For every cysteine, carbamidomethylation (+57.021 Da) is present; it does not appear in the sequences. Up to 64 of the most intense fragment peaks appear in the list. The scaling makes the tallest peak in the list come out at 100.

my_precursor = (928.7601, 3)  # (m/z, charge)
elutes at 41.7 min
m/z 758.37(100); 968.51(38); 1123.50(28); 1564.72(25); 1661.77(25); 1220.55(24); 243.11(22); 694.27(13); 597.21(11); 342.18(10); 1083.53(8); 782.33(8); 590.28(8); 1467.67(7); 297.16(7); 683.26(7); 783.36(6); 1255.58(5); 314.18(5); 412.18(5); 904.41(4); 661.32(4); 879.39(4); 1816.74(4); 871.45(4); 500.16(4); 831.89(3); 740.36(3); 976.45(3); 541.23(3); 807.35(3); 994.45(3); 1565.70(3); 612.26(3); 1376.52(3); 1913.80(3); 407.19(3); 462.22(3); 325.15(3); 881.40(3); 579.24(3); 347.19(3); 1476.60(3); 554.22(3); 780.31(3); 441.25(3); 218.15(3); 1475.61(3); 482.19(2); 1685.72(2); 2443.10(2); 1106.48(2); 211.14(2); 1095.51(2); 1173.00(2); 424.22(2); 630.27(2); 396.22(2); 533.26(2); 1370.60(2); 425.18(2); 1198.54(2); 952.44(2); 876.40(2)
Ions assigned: 218.15 (y2); 347.19 (y3); 462.22 (y4); 533.26 (y5); 590.28 (y6); 661.32 (y7); 758.37 (y8); 871.45 (y9); 968.51 (y10); 1083.53 (y11); 1198.54 (y12); 1255.58 (y13); 1370.60 (y14); 1467.67 (y15); 1564.72 (y16); 1661.77 (y17); 2443.10 (y24); 243.11 (b3); 342.18 (b4); 441.25 (b5); 994.45 (b10); 1123.50 (b11); 1220.55 (b12); 1816.74 (b18); 1913.80 (b19); 740.36 (y8-18); 325.15 (b4-17); 424.22 (b5-17); 976.45 (b10-18); 1106.48 (b11-17); 314.18 (a4); 1095.51 (a11); 211.14 (internal-PI); 297.16 (internal-PAGA); 407.19 (internal-PPPD); 412.18 (internal-PAGAD); 425.18 (internal-EASH); 482.19 (internal-PPDGD); 541.23 (internal-PAGADE); 579.24 (internal-PPPDGD); 597.21 (internal-PPDGDD)
Leading candidate: GNAVVEEASHEPPPDGDDPIPAGADEAK [99%]
PTMs: none; Chemical formula: C117H178N32O47; Calculated monoisotopic mass: 2783.2522 Da; Matched intensity: 82%; Bonds covered: 20 of 27; Protein match: PPM-type phosphatase domain-containing protein (SMACR_07230, A0A8S8ZS67); Protein positions: 341-368; Protein's organism: Sordaria macrospora; Measured neutral mass: 2783.258 Da; Order not shown by the fragments: G1-A3, E6-H10, A27-K28

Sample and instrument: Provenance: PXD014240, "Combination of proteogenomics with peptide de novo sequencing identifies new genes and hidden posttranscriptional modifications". Taxon: Sordaria macrospora. The sample: strain: R19027 (wild type); genotype: wild type; genome: PRJNA391581; material: mycelium; time: 7 days; medium: BMM liquid medium; method: trypsin digestion, pH 8. Peptides were generated by digestion with trypsin.